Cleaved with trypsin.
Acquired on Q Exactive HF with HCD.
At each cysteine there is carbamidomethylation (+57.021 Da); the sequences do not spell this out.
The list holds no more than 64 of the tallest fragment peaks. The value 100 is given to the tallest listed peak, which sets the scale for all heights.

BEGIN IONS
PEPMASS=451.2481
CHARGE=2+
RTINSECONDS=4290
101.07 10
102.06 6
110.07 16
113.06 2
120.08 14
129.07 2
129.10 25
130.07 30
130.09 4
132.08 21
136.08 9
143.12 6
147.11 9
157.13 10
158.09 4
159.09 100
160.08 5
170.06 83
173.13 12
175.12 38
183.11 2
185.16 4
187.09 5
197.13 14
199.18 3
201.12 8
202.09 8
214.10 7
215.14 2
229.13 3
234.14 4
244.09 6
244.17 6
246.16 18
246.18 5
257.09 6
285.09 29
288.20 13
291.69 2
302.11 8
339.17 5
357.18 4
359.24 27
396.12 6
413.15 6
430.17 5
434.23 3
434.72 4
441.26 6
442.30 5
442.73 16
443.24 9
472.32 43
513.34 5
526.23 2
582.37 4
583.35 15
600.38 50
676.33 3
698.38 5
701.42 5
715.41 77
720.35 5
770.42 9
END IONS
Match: WDQLLAR (99%)
Formula: C41H64N12O11 | Cleavages seen: 6 of 6 | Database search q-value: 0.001 | Stretches of unproven order: none
Peak labels: 175.12 y1, 246.16 y2, 359.24 y3, 472.32 y4, 600.38 y5, 715.41 y6, 302.11 b2, 430.17 b3, 158.09 y1-NH3, 229.13 y2-NH3, 583.35 y5-NH3, 698.38 y6-NH3, 413.15 b3-NH3, 526.23 b4-NH3, 442.73 prec-NH3++, 244.09 int. DQ, 357.18 int. DQL, 101.07 imm Q, 159.09 imm W